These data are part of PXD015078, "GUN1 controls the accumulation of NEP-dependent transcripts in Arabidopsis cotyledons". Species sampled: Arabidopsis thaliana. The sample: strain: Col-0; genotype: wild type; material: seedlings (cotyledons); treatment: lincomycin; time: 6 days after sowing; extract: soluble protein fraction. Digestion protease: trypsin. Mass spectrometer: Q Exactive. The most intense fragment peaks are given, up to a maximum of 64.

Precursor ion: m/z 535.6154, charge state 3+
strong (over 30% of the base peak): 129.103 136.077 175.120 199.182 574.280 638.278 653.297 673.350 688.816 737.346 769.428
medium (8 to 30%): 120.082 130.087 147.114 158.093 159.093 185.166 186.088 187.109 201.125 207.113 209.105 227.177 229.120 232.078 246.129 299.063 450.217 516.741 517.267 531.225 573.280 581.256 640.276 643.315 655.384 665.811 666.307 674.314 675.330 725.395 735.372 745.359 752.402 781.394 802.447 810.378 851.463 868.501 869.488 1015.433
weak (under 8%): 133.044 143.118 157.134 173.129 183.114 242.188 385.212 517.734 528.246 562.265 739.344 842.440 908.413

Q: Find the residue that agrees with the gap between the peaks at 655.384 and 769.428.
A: The peaks are 114.044 apart, matching asparagine (N) with residue mass 114.043.

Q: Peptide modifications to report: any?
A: Yes. Reportable: oxidation on M12.

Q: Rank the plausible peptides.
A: LKVENANVVGMM(ox)QR
Probability: 0.90
Runners-up: LKVENANVVGM(ox)MQR (confidence 0.05)
The peaks do not settle the modification site.

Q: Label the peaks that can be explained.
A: {"y1-NH3": 158.09, "y1": 175.12, "b2": 242.19, "b7(2+)": 385.21, "y3": 450.22, "y5-CH4SO": 574.28, "y4": 581.26, "y5": 638.28, "b12-NH3(2+)": 643.32, "b6": 655.38, "y6-CH4SO": 673.35, "y6": 737.35, "b7-NH3": 752.40, "b7": 769.43, "b8-NH3": 851.46, "b8": 868.50}

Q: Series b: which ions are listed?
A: b2, b6, b7 and b8.

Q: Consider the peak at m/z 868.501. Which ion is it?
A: The peak at m/z 868.501 is the ion b8, which here means the first 8 residues (LKVENANV), charge 1+.

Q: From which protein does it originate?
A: Probable chalcone--flavanone isomerase 3 (CHI3, Q8VZW3), residues 170 to 183 (other genes whose proteins hold it: 2).